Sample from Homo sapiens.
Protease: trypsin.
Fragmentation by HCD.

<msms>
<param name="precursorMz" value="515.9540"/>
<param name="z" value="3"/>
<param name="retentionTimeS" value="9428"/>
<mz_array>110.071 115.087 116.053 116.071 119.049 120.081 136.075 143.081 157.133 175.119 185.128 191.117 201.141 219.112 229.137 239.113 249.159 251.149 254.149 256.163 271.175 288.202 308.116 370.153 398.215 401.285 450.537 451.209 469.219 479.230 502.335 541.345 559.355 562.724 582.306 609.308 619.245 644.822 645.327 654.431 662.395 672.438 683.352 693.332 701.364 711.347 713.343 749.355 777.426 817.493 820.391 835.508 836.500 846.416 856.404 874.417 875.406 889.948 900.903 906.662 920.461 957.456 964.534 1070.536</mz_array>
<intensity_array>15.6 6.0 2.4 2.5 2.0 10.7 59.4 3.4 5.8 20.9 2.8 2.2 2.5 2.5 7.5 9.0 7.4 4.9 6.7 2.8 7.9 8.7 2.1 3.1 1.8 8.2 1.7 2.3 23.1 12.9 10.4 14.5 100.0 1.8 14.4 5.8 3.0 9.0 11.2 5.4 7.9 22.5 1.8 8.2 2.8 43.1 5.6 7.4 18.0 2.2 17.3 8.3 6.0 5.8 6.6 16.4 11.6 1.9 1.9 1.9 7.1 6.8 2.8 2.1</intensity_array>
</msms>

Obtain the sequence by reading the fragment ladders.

Charge 3+ and m/z 515.9540 put the neutral mass of the precursor at 1544.840 Da.

y series read C-terminus first; origin at water plus a proton (19.018):
y1 175.119: +156.101 = R
y2 288.202: +113.083 = L/I
y3 401.285: +113.083 = L/I
y4 502.335: +101.050 = T
y5 559.355: +57.020 = G
y6 672.438: +113.083 = L/I
y7 835.508: +163.070 = Y
y8 964.534: +129.026 = E
Delta mass, final y ion to intact peptide (MH+): 581.31 = a gap of unknown composition

From the N-terminus, the b series, with one proton (1.007) as its origin:
b2 239.113: +238.106 = a gap consistent with H + T
b3 370.153: +131.040 = M
b4 469.219: +99.066 = V
b5 582.306: +113.087 = L/I
b6 711.347: +129.041 = E
b7 874.417: +163.070 = Y

Reading, N- to C-terminus: [238.106 Da]MVLEYLGTLLR (unresolved stretches are given as masses). L stands for leucine or isoleucine, which have the same mass.

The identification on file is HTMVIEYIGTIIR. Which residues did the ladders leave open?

238.106 Da is HT, whose residues add up to 238.107.
Whole peptide: calculated 1544.838 Da, measured 1544.840.

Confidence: confident
Interpreted peaks: 559.355 (y5), 136.075 (Y immonium), 711.347 (b6), 469.219 (b4), 672.438 (y6), 175.119 (y1), 874.417 (b7), 110.071 (H immonium), 541.345 (y5-H2O), 582.306 (b5), 502.335 (y4), 239.113 (b2), 288.202 (y2), 835.508 (y7), 401.285 (y3), 693.332 (b6-H2O), 271.175 (y2-NH3), 856.404 (b7-H2O), 846.416 (a7), 654.431 (y6-H2O), 370.153 (b3), 964.534 (y8), 451.209 (b4-H2O), 817.493 (y7-H2O), 683.352 (a6)